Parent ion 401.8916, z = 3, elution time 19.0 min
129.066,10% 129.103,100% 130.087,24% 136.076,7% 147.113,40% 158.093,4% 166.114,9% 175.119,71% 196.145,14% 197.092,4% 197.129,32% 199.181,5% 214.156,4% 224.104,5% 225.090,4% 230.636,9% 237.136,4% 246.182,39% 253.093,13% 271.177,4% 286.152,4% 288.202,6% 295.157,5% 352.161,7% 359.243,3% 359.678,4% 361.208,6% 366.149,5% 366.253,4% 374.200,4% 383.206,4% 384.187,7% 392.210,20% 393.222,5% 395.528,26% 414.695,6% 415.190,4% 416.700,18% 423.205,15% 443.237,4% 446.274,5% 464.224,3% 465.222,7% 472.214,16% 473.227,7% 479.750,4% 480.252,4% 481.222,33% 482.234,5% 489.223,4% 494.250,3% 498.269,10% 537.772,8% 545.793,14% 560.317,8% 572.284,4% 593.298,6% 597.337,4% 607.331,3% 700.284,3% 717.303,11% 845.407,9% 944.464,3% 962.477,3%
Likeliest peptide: IKNNHVHDVK
P(correct): 0.99
Mods: none
Elemental formula: C52H86N18O15
Calculated monoisotopic mass: 1202.6520 Da
Error: +0.8 ppm
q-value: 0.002
Specificity: one end was not made by the enzyme
Assignments:
129.103 y1-H2O
130.087 y1-NH3
147.113 y1
246.182 y2
352.161 int(VHD)
361.208 y3
465.222 int(NNHV)
473.227 y8-NH3++
479.750 b8++
480.252 b8++ isotope
489.223 int(HVHD)
494.250 int(KNNH)
498.269 y4
545.793 y9++
597.337 y5
607.331 b5
944.464 y8-H2O
962.477 y8

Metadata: The sample analysed here came from Bombyx mori. Experimental condition: material: whole animal; time: pupa, day 3 post-pupation; stage: pupa. Cleavage enzyme: trypsin. Fragmentation by HCD; spectra measured on Orbitrap Exploris 480.